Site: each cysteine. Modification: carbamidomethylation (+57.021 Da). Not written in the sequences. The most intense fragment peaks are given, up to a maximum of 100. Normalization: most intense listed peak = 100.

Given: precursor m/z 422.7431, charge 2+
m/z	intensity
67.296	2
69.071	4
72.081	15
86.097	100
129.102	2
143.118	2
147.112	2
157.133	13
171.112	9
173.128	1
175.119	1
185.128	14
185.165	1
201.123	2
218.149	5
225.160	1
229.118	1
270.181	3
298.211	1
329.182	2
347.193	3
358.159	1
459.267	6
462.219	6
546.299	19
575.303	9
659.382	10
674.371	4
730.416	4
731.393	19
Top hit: IGVLDEAK
Reliability: confident
Modified residues: none | Elemental formula: C37H65N9O13 | Theoretical neutral mass: 843.4702 Da | Residues the ladder does not order: none
Fragment matches:
86.097,imm. L/I
731.393,y7
72.081,imm. V
575.303,y5
171.112,b2
462.219,y4
218.149,y2
674.371,y6
270.181,b3
347.193,y3
147.112,y1
129.102,y1-H2O
201.123,y2-NH3
143.118,a2
329.182,y3-H2O
229.118,int. LD
358.159,int. LDE

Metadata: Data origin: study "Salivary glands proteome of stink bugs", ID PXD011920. Salivary glands of four mature females per species dissected, sonicated in extraction buffer, centrifuged; reduced, alkylated, 2D Clean-Up Kit, in-solution trypsin digestion; nanoLC-ESI Q Exactive Plus, positive mode. The sample: material: salivary glands (mature females); extract: soluble protein, trypsin digest. Digested with trypsin. The data come from Q Exactive Plus.